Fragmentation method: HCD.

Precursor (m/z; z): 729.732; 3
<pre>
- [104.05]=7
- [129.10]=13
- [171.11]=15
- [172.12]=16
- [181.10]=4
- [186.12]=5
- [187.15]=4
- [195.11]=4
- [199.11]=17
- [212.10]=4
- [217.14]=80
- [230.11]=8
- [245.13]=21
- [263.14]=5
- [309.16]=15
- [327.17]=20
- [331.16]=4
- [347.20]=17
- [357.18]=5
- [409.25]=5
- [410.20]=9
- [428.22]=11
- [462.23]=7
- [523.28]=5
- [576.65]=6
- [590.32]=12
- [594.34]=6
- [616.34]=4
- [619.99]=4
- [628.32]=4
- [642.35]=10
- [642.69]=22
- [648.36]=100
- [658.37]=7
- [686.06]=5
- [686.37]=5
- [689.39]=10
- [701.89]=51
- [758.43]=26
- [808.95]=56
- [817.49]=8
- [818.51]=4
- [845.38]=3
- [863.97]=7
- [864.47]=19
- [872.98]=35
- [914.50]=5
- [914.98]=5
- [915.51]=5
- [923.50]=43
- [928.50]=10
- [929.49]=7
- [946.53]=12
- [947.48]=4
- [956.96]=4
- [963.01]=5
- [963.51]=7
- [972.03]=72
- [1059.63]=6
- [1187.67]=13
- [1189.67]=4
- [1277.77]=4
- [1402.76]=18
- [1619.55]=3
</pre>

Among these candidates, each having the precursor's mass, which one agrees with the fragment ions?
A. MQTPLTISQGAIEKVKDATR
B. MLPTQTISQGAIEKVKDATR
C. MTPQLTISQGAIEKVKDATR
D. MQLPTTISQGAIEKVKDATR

B. Count the b and y ions that match: 15 for A, 19 for B, 15 for C and 15 for D.

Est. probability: 99%
Marked peaks:
- y3, 347.20
- y4, 462.23
- y5, 590.32
- y6, 689.39
- y7, 817.49
- y7 2+, 409.25
- y8, 946.53
- y9, 1059.63
- y11, 1187.67
- y11 2+, 594.34
- y12 2+, 658.37
- y13, 1402.76
- y13 2+, 701.89
- y14 2+, 758.43
- y15 2+, 808.95
- y16 2+, 872.98
- y17 2+, 923.50
- y18 2+, 972.03
- y18 3+, 648.36
- b2, 245.13
- y16-H2O 2+, 863.97
- y16-NH3 2+, 864.47
- y17-H2O 2+, 914.50
- y18-H2O 2+, 963.01
- y18-NH3 2+, 963.51
- a2, 217.14
- internal PT-CO, 171.11
- internal PT-H2O, 181.10
- internal PT, 199.11
- internal TQ-H2O, 212.10
- internal TQ, 230.11
- internal PTQ-H2O, 309.16
- internal PTQ, 327.17
- internal PTQT, 428.22
- imm. M, 104.05